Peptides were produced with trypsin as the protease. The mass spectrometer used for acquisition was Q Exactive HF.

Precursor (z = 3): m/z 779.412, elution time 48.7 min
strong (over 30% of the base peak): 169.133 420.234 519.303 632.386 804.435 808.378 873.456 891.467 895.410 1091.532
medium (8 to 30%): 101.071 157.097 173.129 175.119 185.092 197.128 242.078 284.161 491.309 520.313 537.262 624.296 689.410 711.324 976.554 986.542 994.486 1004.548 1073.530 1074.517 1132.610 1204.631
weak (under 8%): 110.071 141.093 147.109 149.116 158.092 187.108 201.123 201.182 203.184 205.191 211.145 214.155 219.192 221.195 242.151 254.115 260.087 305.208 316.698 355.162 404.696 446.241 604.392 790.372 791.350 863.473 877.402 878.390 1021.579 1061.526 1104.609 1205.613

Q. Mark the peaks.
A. 101.071 = imm(Q) | 157.097 = int. SP-CO | 158.092 = y1-NH3 | 169.133 = int. PV-CO | 173.129 = int. SL-CO | 175.119 = y1 | 185.092 = int. SP | 187.108 = int. VS | 197.128 = int. PV | 201.123 = int. SL | 211.145 = int. LP | 214.155 = int. LQ-CO | 242.078 = int. GDS-H2O | 242.151 = int. LQ | 260.087 = int. GDS | 284.161 = int. PVS | 404.696 = y8²⁺ | 420.234 = b1 | 491.309 = a2 | 519.303 = b2 | 537.262 = y5 | 604.392 = a3 | 624.296 = y6 | 632.386 = b3 | 689.410 = b4 | 711.324 = y7 | 790.372 = y8-H2O | 791.350 = y8-NH3 | 804.435 = b5 | 808.378 = y8 | 863.473 = a6 | 873.456 = b6-H2O | 877.402 = y9-H2O | 878.390 = y9-NH3 | 891.467 = b6 | 895.410 = y9 | 976.554 = a7 | 986.542 = b7-H2O | 994.486 = y10 | 1004.548 = b7 | 1073.530 = y11-H2O | 1074.517 = y11-NH3 | 1091.532 = y11 | 1132.610 = b8 | 1204.631 = y12

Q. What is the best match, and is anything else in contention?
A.
#1 (itraq8)-DVLGDSLQLPVSPSSSTSSR [confident, 99%]